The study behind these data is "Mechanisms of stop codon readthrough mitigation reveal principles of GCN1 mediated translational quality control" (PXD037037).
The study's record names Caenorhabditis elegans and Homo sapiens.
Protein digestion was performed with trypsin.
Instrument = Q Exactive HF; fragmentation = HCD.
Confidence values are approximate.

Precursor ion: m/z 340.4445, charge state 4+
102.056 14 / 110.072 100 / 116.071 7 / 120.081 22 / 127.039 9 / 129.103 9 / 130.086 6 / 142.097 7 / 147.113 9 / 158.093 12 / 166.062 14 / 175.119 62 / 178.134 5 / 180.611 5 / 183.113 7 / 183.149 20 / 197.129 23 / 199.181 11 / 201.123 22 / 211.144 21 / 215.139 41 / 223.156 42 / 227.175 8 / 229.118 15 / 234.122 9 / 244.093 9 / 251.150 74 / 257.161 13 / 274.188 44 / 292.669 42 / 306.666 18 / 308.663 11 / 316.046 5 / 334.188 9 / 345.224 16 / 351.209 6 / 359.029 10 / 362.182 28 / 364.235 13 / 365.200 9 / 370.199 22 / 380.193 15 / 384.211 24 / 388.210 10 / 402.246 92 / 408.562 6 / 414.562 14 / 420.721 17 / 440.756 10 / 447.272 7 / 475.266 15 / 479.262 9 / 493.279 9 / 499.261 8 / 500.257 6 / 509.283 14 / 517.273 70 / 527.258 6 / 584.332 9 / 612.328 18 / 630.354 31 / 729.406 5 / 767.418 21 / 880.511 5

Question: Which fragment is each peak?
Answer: 175.119 y1, 274.188 y2, 345.224 y3, 402.246 y4, 517.273 y5, 630.354 y6, 767.418 y7, 384.211 y7++, 880.511 y8, 440.756 y8++, 509.283 y9++, 229.118 b2, 479.262 b4, 729.406 b6, 158.093 y1-NH3, 257.161 y2-NH3, 499.261 y5-H2O, 201.123 a2, 223.156 int. LH-CO, 244.093 int. DGA, 251.150 int. LH, 362.182 int. ELH-H2O, 364.235 int. LHL, 380.193 int. ELH, 388.210 int. HLH, 493.279 int. ELHL, 102.056 Imm-E, 110.072 Imm-H

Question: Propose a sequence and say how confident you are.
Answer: VELHLHLDGAVR 99%

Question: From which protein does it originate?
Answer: adenosine deaminase (adah-1, H2KYI5, Caenorhabditis elegans), residues 52 to 63.

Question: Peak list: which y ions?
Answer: y1, y2, y3, y4, y5, y6, y7, y8 and y9.

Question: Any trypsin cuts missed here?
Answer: No.

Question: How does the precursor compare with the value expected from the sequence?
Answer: The error is +1.7 ppm relative to the theoretical m/z of 340.4439.